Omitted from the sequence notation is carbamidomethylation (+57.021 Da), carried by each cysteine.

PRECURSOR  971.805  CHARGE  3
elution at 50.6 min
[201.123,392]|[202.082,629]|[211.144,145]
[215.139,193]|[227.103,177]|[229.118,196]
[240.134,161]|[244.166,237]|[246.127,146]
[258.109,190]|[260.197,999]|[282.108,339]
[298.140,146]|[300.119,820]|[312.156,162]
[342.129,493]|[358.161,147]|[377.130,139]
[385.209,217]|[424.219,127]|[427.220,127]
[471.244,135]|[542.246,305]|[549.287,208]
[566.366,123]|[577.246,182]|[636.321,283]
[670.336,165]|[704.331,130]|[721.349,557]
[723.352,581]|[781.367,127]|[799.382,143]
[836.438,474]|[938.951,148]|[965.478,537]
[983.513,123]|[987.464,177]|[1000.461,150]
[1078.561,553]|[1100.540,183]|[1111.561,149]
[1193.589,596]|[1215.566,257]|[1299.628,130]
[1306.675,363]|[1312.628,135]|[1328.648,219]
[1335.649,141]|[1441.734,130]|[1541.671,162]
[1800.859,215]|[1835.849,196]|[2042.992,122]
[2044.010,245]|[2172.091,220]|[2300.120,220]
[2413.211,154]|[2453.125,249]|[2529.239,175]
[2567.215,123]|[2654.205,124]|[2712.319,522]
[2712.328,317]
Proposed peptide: SNPSDLEKEIAQCLLDIELSSSSDIK plus a sodium ion in place of a proton (+21.982 Da), site not determined, fairly confident, 90%
Protein: 40S ribosomal protein S7 (PF3D7_1302800, Q8IET7)
Species: Plasmodium falciparum
Observed mass: 2912.393 Da
Identified fragments:
- 201.123: int(LS)
- 202.082: b(2)
- 229.118: int(DL)
- 260.197: y(2)
- 282.108: b(3)-NH3
- 300.119: int(PSD)
- 358.161: int(DLE)
- 377.130: int(SSSD)
- 542.246: int(PSDLE)
- 549.287: y(5)
- 636.321: y(6)
- 670.336: int(PSDLEK)
- 723.352: y(7)
- 836.438: y(8)
- 965.478: y(9)
- 1000.461: b(9)
- 1078.561: y(10)
- 1215.566: y(11)
- 1299.628: y(23)-NH3 2+
- 1312.628: b(12)
- 1328.648: y(12)
- 1441.734: y(13)
- 1800.859: y(16)
- 1835.849: b(16)
- 2042.992: y(18)
- 2044.010: y(18) M+1
- 2300.120: y(20)
- 2413.211: y(21)
- 2654.205: b(24)
- 2712.328: y(24)

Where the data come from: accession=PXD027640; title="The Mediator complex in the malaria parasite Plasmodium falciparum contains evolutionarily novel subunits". Sample source (organism): Plasmodium falciparum 3D7. Sample details: strain: 3D7; genotype: PfMed31 HA-tagged; treatment: bait: PfMed31-HA. Protease used: trypsin. Tandem mass spectra were obtained on Q Exactive.